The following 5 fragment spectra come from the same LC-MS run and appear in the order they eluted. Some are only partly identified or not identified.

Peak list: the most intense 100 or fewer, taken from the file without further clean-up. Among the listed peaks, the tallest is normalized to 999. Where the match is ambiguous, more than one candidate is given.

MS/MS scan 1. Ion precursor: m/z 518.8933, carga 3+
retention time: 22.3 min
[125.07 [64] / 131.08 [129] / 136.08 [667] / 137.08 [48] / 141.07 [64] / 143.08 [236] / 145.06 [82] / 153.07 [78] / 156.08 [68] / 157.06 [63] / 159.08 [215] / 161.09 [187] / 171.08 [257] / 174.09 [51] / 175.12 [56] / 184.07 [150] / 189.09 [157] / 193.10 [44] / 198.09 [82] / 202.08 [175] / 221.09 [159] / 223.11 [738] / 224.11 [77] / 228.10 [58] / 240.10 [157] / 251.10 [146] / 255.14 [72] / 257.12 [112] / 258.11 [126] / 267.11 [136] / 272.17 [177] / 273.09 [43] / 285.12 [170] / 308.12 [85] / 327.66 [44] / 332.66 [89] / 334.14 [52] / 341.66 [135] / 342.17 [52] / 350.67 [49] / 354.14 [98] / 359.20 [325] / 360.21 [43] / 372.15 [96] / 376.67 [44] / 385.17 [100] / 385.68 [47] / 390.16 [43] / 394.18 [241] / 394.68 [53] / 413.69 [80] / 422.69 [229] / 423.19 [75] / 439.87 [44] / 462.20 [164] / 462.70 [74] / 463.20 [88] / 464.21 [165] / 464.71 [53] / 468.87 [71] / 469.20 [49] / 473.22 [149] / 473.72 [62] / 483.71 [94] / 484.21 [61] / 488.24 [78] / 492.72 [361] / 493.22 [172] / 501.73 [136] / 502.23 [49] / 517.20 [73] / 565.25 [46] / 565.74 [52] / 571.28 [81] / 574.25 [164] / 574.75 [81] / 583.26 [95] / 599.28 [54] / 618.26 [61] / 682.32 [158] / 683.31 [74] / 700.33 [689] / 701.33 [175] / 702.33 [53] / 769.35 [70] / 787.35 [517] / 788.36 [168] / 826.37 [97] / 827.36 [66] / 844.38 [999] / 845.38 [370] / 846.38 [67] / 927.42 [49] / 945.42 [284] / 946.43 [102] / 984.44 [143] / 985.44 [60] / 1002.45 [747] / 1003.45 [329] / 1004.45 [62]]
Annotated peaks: y1 +R at 175.12 | y2 +P at 272.17 | y3 +S at 359.20 | y4 +E at 488.24 | y5 +T(-18.01) at 571.28 | y6 +E at 700.33 | y6++ at 350.67 | y7 +S at 787.35 | y7++ at 394.18 | y8 +G at 844.38 | y8++ at 422.69 | y9 +T at 945.42 | y9++ at 473.22 | y10 +G at 1002.45 | y10++ at 501.73 | y11++ +Y at 583.26 | b3 +GGS at 202.08 | b5 +TS at 390.16 | y2-NH3 at 255.14 | y6-H2O at 682.32 | y6-H2O++ at 341.66 | y7-H2O at 769.35 | y7-H2O++ at 385.17 | y8-H2O at 826.37 | y8-NH3 at 827.36 | y8-H2O++ at 413.69 | y9-H2O at 927.42 | y9-H2O++ at 464.21 | y10-H2O at 984.44 | y10-H2O++ at 492.72 | y11-H2O++ at 574.25 | y12-NH3++ at 618.26 | b3-H2O at 184.07 | b4-H2O at 285.12 | b5-H2O at 372.15 | a3 at 174.09 | int GT-CO at 131.08 | int GT-H2O at 141.07 | int GS at 145.06 | int GT at 159.08 | int ST-CO at 161.09 | int ST-H2O at 171.08 | int ST at 189.09 | int YG-CO at 193.10 | int YG at 221.09 | int SY-CO at 223.11 | int SY at 251.10 | int SYG at 308.12 | immonium Y at 136.08 | immonium Y M+1 at 137.08 | int SY-CO M+1 at 224.11 | y6-H2O++ M+1 at 342.17 | y3 M+1 at 360.21 | y7-H2O++ M+1 at 385.68 | y7++ M+1 at 394.68 | y8++ M+1 at 423.19 | y9-H2O++ M+1 at 464.71 | y9++ M+1 at 473.72 | y10-H2O++ M+1 at 493.22 | y10++ M+1 at 502.23 | y11-H2O++ M+1 at 574.75 | y6 M+1 at 701.33 | y6 M+2 at 702.33 | y7 M+1 at 788.36 | y8 M+1 at 845.38 | y8 M+2 at 846.38 | y9 M+1 at 946.43 | y10-H2O M+1 at 985.44 | y10 M+1 at 1003.45 | y10 M+2 at 1004.45
Peptide candidates:
  GGSTSYGTGSET(-18.01)ESPR, moderate, 65%
  GGSTSYGTGSE(-18.01)TESPR, very weak, 25%
  none of these, very weak, 10%
Protein's organism: Homo sapiens

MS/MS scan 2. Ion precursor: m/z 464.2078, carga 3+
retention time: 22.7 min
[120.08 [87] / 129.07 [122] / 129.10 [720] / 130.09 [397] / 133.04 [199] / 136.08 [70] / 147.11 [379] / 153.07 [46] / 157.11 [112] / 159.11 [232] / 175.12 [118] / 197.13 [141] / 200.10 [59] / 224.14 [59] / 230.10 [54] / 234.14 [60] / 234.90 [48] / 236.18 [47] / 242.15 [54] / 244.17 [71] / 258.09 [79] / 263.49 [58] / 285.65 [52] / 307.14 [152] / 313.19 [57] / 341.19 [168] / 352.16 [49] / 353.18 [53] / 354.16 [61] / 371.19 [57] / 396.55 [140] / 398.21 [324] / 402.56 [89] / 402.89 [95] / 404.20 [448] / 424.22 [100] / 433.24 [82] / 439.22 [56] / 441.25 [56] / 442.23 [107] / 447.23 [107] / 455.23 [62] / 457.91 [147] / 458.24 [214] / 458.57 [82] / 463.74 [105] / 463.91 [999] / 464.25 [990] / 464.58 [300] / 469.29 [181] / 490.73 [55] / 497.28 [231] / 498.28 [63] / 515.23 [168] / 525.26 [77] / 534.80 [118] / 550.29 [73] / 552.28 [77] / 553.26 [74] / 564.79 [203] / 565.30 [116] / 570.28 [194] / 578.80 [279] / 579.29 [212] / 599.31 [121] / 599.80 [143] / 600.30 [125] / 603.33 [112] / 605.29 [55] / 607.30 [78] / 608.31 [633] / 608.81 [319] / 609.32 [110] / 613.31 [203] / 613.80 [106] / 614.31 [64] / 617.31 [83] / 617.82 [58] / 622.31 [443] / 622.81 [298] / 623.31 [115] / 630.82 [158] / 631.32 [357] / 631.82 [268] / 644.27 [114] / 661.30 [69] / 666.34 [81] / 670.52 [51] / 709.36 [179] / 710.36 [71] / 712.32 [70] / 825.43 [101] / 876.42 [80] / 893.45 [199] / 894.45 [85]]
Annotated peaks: y1 +K at 147.11 | y2 +C(+57.02) at 307.14 | y3 +P at 404.20 | y5 +QE at 661.30 | b2 +QL at 242.15 | b3 +E at 371.19 | b4 +A at 442.23 | b5 +Q at 570.28 | y1-H2O at 129.10 | y1-NH3 at 130.09 | y4-H2O at 515.23 | y5-NH3 at 644.27 | b2-H2O at 224.14 | b3-H2O at 353.18 | b3-NH3 at 354.16 | b4-H2O at 424.22 | b5-H2O at 552.28 | b5-NH3 at 553.26 | b6-H2O at 712.32 | immonium C(cam) at 133.04
Peptide candidates:
  QLEAQC(+57.02)QEPC(+57.02)K, very strong, 99%
Monoisotopic mass: 1389.6017 Da; Protein's organism: Homo sapiens

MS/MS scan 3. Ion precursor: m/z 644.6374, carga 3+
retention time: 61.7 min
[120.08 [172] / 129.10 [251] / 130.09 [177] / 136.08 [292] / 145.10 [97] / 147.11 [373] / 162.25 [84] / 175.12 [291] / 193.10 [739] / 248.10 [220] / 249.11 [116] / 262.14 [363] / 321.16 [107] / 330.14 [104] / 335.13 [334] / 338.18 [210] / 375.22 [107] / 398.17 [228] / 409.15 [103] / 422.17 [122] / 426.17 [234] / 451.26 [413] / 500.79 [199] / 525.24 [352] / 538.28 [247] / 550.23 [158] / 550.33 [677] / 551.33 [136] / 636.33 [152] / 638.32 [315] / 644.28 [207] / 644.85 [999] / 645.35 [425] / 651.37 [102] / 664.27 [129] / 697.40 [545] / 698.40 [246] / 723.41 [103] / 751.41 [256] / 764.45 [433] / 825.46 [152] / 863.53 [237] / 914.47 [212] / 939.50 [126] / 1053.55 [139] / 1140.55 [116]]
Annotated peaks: y1 +R at 175.12 | y2 +Y at 338.18 | y3 +L at 451.26 | y4 +V at 550.33 | y5 +F at 697.40 | y6 +Q at 825.46 | y7 +N at 939.50 | y8 +N at 1053.55 | b2 +(+57.02)-YN at 335.13 | b3 +S at 422.17 | b4 +Q at 550.23 | b5 +N at 664.27 | y2-NH3 at 321.16 | a1 at 193.10 | int NSQ at 330.14 | immonium F at 120.08 | immonium Y at 136.08 | y4 M+1 at 551.33 | y5 M+1 at 698.40
Peptide candidates:
  (+57.02)-YNSQNQSNNQFVLYR, moderate, 75%
  none of these, very weak, 25%

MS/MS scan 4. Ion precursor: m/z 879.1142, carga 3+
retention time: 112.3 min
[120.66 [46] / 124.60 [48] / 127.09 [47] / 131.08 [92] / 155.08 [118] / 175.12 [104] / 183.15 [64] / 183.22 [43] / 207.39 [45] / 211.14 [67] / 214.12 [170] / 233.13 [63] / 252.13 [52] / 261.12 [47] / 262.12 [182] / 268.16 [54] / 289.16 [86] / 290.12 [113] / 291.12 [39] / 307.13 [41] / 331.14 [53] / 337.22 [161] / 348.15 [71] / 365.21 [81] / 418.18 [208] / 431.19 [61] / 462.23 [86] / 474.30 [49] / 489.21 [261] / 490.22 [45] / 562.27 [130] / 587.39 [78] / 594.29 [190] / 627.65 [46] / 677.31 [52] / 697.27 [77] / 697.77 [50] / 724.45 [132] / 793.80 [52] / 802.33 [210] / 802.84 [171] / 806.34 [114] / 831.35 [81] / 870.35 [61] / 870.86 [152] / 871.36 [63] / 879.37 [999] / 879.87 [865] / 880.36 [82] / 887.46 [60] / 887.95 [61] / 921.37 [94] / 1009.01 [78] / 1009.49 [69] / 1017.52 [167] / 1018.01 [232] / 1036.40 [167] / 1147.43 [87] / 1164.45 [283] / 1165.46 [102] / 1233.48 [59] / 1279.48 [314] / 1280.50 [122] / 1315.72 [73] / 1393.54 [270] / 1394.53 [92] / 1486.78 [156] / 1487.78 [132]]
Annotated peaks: y1 +R at 175.12 | y4 +SVL at 474.30 | y5 +L at 587.39 | y6 +H at 724.45 | y11 at 1315.72 | y13 +GN at 1486.78 | y16++ +STV at 887.46 | y18++ +PY at 1017.52 | b2 +(+57.02)-TM at 290.12 | b3 +Q at 418.18 | b4 +A at 489.21 | y18-NH3++ at 1009.01 | a1 at 131.08 | a2 at 262.12 | int PYS at 348.15 | b2 M+1 at 291.12 | b4 M+1 at 490.22 | y13 M+1 at 1487.78
Peptide candidates:
  (+57.02)-TMQALPYSTVGNSNNYLHLSVLR, moderate, 65%
  TM(+57.02)QALPYSTVGNSNNYLHLSVLR, very weak, 10%
  none of these, very weak, 25%

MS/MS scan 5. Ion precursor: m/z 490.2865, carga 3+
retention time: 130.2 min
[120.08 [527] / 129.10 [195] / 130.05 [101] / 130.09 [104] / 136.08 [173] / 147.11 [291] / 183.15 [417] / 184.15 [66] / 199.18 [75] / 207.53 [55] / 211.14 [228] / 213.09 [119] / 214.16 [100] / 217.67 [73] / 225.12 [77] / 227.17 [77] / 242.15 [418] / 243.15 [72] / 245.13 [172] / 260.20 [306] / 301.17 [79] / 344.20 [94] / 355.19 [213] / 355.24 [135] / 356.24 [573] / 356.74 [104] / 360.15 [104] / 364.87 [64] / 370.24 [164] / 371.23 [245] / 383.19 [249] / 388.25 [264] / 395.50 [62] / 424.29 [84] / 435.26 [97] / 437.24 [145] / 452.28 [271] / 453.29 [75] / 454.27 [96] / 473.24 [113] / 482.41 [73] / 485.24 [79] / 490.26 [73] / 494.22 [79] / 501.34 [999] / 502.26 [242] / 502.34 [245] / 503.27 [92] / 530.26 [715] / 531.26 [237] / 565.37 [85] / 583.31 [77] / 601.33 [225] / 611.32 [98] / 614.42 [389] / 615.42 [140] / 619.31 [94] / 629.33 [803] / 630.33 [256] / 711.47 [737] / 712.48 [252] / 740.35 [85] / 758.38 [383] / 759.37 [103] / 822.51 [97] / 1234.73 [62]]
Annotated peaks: y1 +K at 147.11 | y2 +I at 260.20 | y3 +Q at 388.25 | y4 +I at 501.34 | y5 +I at 614.42 | y6 +P at 711.47 | y6++ at 356.24 | b4 at 383.19 | b5 +F at 530.26 | b6 +V at 629.33 | b7 +E at 758.38 | y1-H2O at 129.10 | y1-NH3 at 130.09 | y3-H2O at 370.24 | y3-NH3 at 371.23 | y7-H2O at 822.51 | b6-H2O at 611.32 | b7-H2O at 740.35 | int PI-CO at 183.15 | int II-CO at 199.18 | int PI at 211.14 | int T(-18.01)E at 213.09 | int II at 227.17 | int IQ at 242.15 | int T(-18.01)EF at 360.15 | int PIIQ at 452.28 | int LT(-18.01)EF at 473.24 | int PIIQI at 565.37 | immonium F at 120.08 | int PI-CO M+1 at 184.15 | int IQ M+1 at 243.15 | y6++ M+1 at 356.74 | int PIIQ M+1 at 453.29 | y4 M+1 at 502.34 | b5 M+1 at 531.26 | y5 M+1 at 615.42 | b6 M+1 at 630.33 | y6 M+1 at 712.48
Peptide candidates:
  GLT(-18.01)EFVEPIIQIK, weak, 60%
  GLTE(-18.01)FVEPIIQIK, very weak, 25%
  none of these, very weak, 15%

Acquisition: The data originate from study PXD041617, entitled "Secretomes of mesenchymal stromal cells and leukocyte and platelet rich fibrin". Source organism: Homo sapiens. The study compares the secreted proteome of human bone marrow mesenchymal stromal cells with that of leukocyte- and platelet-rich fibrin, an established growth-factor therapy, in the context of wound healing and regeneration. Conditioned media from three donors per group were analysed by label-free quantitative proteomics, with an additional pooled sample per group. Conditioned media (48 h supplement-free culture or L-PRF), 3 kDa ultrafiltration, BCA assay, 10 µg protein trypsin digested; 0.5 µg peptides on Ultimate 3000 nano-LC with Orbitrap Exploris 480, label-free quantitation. Sample details: material: L-PRF conditioned medium; extract: conditioned medium, 3 kDa ultrafiltration. Digested with trypsin. The method of fragmentation was HCD.